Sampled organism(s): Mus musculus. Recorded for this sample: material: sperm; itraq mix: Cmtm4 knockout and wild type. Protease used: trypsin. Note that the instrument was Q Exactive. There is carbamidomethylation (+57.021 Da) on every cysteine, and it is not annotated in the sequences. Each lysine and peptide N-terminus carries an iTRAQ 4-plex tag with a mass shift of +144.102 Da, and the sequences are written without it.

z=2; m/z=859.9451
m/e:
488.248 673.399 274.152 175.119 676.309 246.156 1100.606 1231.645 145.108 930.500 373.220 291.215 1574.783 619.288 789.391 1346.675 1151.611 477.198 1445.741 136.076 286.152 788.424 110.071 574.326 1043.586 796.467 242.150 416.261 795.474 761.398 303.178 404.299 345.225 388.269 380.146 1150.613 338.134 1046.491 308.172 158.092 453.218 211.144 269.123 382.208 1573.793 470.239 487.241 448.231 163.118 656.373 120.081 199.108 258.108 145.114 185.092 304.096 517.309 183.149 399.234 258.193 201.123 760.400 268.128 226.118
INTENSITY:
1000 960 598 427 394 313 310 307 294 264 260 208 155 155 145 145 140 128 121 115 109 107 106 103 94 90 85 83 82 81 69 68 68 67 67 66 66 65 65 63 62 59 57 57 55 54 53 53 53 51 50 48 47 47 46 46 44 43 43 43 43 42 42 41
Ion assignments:
* 488.25 = b3
* 673.40 = y6
* 274.15 = b1
* 175.12 = y1
* 676.31 = b5
* 246.16 = a1
* 1100.61 = y11
* 1231.65 = y12
* 145.11 = tag ion
* 930.50 = y9
* 373.22 = b2
* 619.29 = b4
* 789.39 = b6
* 1346.68 = y13
* 1445.74 = y14
* 286.15 = y2-NH3
* 788.42 = y7
* 574.33 = y5
* 1043.59 = y10
* 242.15 = int LQ
* 416.26 = y3
* 761.40 = a6
* 303.18 = y2
* 345.23 = a2
* 1046.49 = b9
* 158.09 = y1-NH3
* 470.24 = b3-H2O
* 656.37 = y6-NH3
* 258.11 = int AAD
* 304.10 = int DMG
* 517.31 = y4
* 399.23 = y3-NH3
ID: EVDMGLAADVGTLQR (high, 99%)
Mods: only the fixed ones; Formula: C69[13C]3H123N20[15N]O25S; Calculated monoisotopic mass: 1717.8791 Da; Explained intensity: 75%; Bonds covered: 13 of 14; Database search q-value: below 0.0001; Protein: Delta(3,5)-Delta(2,4)-dienoyl-CoA isomerase, mitochondrial (Ech1, O35459); Taxon: Mus musculus; Observed mass: 1717.876 Da; Stretches of unproven order: none